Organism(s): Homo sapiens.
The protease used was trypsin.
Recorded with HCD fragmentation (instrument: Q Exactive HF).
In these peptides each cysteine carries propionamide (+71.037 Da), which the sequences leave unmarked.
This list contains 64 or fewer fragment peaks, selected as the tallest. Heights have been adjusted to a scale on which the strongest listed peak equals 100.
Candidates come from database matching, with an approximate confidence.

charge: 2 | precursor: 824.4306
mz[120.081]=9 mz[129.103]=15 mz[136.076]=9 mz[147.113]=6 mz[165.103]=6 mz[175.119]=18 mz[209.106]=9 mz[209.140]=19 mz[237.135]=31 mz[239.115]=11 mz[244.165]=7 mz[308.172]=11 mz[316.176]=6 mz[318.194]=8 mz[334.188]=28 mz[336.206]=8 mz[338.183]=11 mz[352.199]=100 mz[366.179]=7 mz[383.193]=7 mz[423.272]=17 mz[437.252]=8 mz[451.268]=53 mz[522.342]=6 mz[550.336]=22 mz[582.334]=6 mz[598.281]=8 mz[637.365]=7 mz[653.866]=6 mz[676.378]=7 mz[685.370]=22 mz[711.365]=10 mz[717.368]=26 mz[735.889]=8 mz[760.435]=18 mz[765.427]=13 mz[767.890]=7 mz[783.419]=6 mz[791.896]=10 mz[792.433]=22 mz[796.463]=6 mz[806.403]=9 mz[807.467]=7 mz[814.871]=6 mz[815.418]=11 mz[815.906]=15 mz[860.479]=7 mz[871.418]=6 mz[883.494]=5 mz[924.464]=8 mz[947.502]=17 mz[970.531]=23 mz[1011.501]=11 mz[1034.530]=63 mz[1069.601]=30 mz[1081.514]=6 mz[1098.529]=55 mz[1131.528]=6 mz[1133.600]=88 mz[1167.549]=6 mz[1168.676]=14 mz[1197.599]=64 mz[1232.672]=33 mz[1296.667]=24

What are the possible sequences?
1. ITHVVSSTM[Oxidation]M[Oxidation]AGLLR: very strong

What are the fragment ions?
352.199: b_3+
1133.600: y_11-CH4SO+
1197.599: y_11+
1034.530: y_10-CH4SO+
1098.529: y_10+
451.268: b_4+
1232.672: y_12-CH4SO+
237.135: int. HV
334.188: b_3-H2O+
717.368: y_13++
1296.667: y_12+
792.433: parent-CH4SO++
550.336: b_5+
685.370: y_13-CH4SO++
209.140: int. HV-CO
175.119: y_1+
947.502: y_9-CH4SO+
423.272: a_4+
338.183: int. THV
239.115: int. TH
1011.501: y_9+
437.252: int. THVV
735.889: y_14-CH4SO++
924.464: y_8+
336.206: int. HVV
676.378: y_6+
767.890: y_14++
637.365: b_6+
522.342: a_5+

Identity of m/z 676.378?
The peak at m/z 676.378 belongs to y_6+, i.e. the last 6 residues (MAGLLR), charge 1+.